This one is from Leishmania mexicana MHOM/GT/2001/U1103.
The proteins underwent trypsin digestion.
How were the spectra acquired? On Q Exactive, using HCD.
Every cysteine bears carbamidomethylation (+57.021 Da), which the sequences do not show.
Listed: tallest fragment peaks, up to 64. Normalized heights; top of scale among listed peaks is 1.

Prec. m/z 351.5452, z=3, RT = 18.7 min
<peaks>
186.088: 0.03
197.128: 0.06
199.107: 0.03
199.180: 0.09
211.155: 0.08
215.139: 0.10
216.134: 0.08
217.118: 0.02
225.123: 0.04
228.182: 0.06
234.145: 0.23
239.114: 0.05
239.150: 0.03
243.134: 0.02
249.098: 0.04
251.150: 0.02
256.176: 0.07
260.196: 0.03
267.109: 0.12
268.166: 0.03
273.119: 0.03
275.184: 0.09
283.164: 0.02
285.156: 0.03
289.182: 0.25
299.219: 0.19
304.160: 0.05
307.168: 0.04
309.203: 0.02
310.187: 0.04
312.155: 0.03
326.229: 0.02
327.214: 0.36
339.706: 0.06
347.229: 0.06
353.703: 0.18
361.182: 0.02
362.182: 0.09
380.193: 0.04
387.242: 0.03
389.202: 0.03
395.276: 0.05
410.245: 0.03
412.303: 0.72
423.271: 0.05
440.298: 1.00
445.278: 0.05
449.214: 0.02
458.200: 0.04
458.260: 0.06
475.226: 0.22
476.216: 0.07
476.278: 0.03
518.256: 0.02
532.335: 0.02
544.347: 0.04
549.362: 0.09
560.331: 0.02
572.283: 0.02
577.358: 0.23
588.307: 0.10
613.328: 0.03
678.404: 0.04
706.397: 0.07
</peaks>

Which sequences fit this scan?
#1 RVALHELSK (prob. 0.99)

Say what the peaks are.
- 234.145: y2 +SK
- 347.229: y3 +L
- 613.328: y5 +HE
- 307.168: y5^2+
- 256.176: b2 +RV
- 327.214: b3 +A
- 440.298: b4 +L
- 577.358: b5 +H
- 289.182: b5^2+
- 706.397: b6 +E
- 353.703: b6^2+
- 410.245: b7^2+ +L
- 216.134: y2-H2O
- 217.118: y2-NH3
- 458.260: y4-H2O
- 239.150: b2-NH3
- 309.203: b3-H2O
- 310.187: b3-NH3
- 423.271: b4-NH3
- 560.331: b5-NH3
- 228.182: a2
- 299.219: a3
- 412.303: a4
- 549.362: a5
- 678.404: a6
- 215.139: EL-CO internal
- 225.123: EL-H2O internal
- 239.114: HE-CO internal
- 243.134: EL internal
- 249.098: HE-H2O internal
- 251.150: LH internal
- 267.109: HE internal
- 362.182: LHE-H2O internal
- 380.193: LHE internal

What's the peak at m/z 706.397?
Ion b6 is the peak at m/z 706.397: the first 6 residues (RVALHE), charge 1+.

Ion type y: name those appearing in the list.
y2, y3 and y5.

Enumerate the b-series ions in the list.
b2, b3, b4, b5, b6 and b7.

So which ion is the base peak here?
The signal at m/z 440.298 is annotated b4: the first 4 residues (RVAL), charge 1+.